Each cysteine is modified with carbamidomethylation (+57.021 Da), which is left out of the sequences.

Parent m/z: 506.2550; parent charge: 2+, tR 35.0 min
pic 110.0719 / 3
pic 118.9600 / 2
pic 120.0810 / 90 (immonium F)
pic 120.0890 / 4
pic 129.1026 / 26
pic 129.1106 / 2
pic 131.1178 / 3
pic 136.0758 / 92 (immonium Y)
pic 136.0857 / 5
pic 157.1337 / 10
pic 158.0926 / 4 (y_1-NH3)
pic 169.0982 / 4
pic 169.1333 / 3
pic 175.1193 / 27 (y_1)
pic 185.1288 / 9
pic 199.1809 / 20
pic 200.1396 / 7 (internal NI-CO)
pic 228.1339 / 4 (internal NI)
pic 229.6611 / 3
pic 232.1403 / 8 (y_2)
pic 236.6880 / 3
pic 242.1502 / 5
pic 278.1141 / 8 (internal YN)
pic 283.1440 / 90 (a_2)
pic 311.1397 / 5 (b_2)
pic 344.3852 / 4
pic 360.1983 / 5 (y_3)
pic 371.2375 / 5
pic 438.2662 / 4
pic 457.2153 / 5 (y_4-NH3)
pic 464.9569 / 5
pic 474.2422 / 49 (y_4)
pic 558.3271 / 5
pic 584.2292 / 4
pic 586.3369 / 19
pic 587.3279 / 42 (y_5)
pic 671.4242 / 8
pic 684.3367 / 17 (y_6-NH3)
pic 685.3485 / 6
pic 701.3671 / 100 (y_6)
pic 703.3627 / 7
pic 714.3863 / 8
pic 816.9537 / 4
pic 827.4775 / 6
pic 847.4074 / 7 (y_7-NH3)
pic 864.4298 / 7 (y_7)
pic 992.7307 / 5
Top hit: FYNINQGR, probability 0.99
Modifications: none | Protein match: Metallophosphoesterase domain-containing protein 1 (MPPED1, O15442) | Species: Homo sapiens

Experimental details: The specimen is from Homo sapiens. The experiment used HCD for fragmentation.